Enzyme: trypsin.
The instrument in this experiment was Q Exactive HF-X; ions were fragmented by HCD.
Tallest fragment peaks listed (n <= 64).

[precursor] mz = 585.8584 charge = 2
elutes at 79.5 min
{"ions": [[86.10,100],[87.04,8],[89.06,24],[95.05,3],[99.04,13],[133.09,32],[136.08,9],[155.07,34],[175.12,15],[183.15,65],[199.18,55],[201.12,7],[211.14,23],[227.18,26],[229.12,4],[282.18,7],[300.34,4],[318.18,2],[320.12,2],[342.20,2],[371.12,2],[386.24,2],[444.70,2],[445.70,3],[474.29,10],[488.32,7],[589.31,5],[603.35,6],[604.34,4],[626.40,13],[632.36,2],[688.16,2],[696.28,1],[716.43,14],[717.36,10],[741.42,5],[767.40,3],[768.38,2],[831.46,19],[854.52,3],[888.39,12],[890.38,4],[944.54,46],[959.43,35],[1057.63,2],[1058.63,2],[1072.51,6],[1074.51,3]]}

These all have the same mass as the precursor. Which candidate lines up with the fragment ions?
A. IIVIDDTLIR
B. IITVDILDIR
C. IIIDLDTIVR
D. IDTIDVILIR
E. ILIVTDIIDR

Candidate C.

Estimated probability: 99%
Ion assignments: Imm-L/I = 86.10, a2 = 199.18, y8 = 944.54, b2 = 227.18, y7 = 831.46, y1 = 175.12, y6 = 716.43, y4 = 488.32, int ID-CO = 201.12, y5 = 603.35, int ID = 229.12, y9 isotope = 1058.63, y9 = 1057.63, int IID = 342.20